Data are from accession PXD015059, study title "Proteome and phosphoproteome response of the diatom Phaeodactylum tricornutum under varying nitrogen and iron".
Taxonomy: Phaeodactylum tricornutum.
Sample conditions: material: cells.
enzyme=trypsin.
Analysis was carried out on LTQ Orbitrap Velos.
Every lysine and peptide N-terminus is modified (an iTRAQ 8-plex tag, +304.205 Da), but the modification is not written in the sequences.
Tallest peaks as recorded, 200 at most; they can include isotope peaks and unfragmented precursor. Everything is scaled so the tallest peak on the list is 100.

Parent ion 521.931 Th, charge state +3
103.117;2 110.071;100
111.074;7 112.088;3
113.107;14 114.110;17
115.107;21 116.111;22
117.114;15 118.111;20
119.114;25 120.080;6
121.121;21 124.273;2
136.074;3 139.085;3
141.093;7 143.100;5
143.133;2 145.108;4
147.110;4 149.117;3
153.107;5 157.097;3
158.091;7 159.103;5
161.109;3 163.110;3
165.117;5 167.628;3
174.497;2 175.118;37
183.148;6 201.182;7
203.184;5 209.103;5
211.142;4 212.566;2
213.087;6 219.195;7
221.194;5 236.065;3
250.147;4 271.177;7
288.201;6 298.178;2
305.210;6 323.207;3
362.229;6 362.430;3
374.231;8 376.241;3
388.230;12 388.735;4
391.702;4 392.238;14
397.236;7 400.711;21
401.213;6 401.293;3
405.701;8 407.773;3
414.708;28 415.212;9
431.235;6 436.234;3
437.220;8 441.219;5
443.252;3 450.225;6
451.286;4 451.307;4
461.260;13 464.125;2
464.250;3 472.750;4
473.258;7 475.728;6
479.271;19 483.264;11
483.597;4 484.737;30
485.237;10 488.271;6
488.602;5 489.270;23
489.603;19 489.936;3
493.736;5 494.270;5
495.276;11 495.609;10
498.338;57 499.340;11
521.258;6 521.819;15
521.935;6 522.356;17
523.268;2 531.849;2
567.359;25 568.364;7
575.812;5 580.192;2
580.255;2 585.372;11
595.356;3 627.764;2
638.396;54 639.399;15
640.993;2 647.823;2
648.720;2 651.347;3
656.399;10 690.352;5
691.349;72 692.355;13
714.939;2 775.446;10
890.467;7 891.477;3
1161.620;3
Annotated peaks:
y1 +R: 175.118
y2 +L: 288.201
y3 +I: 401.293
y4 +P: 498.338
y7++ +HAS(ph): 437.220
b1 +S: 392.238
b2 +S: 479.271
b4 +PD: 691.349
b5++ +H: 414.708
b6++ +A: 450.225
y1-NH3: 158.091
y2-NH3: 271.177
y5-H3PO4: 567.359
y6-H3PO4: 638.396
y7-H3PO4: 775.446
y7-H3PO4++: 388.230
y8-H3PO4: 890.467
y9-H3PO4++: 494.270
b2-H2O: 461.260
b5-H2O++: 405.701
b6-H2O++: 441.219
b7-H3PO4++: 484.737
a2: 451.286
p-H3PO4+++: 489.270
internal-PI-CO: 183.148
internal-HA: 209.103
internal-PI: 211.142
internal-PD: 213.087
imm. H: 110.071
cleaved tag: 305.210
tag reporter: 113.107
tag reporter: 114.110
tag reporter: 115.107
tag reporter: 116.111
tag reporter: 117.114
tag reporter: 118.111
tag reporter: 119.114
tag reporter: 121.121
imm. H M+1: 111.074
y7-H3PO4++ M+1: 388.735
b5++ M+1: 415.212
b7-H3PO4++ M+1: 485.237
p-H3PO4+++ M+1: 489.603
p-H3PO4+++ M+2: 489.936
y4 M+1: 499.340
y5-H3PO4 M+1: 568.364
y6-H3PO4 M+1: 639.399
b4 M+1: 692.355
y8-H3PO4 M+1: 891.477
Interpretation: SSPDHAS(ph)PILR - 50% or SSPDHAS(ph)PLLR - 50%
Leucine and isoleucine cannot be told apart here.
Observed mass: 1562.771 Da